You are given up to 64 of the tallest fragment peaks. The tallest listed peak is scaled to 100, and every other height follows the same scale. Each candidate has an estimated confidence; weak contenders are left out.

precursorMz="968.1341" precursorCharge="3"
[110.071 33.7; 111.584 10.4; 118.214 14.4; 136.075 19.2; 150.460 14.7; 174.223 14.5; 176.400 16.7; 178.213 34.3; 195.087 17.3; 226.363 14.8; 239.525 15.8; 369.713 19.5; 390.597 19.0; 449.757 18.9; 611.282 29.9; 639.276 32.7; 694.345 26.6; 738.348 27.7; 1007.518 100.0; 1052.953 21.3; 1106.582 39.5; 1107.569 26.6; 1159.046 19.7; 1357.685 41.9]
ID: LTDDGHVLDSETYVGGHVEALESGVFR
Reliability: 60%
Other possibilities: none close
Precursor neutral mass: 2901.380 Da
Peaks accounted for:
[110.071 33.7 <immonium H>; 111.584 10.4 <unassigned>; 118.214 14.4 <unassigned>; 136.075 19.2 <immonium Y>; 150.460 14.7 <unassigned>; 174.223 14.5 <unassigned>; 176.400 16.7 <unassigned>; 178.213 34.3 <unassigned>; 195.087 17.3 <internal GH>; 226.363 14.8 <unassigned>; 239.525 15.8 <unassigned>; 369.713 19.5 <unassigned>; 390.597 19.0 <unassigned>; 449.757 18.9 <unassigned>; 611.282 29.9 <a6>; 639.276 32.7 <b6>; 694.345 26.6 <y6>; 738.348 27.7 <b7>; 1007.518 100.0 <y9>; 1052.953 21.3 <unassigned>; 1106.582 39.5 <y10>; 1107.569 26.6 <unassigned>; 1159.046 19.7 <unassigned>; 1357.685 41.9 <y13>]

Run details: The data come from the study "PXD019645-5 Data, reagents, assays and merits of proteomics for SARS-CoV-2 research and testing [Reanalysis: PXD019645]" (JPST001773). Proteins were digested with trypsin. Data were collected on Orbitrap Fusion Lumos.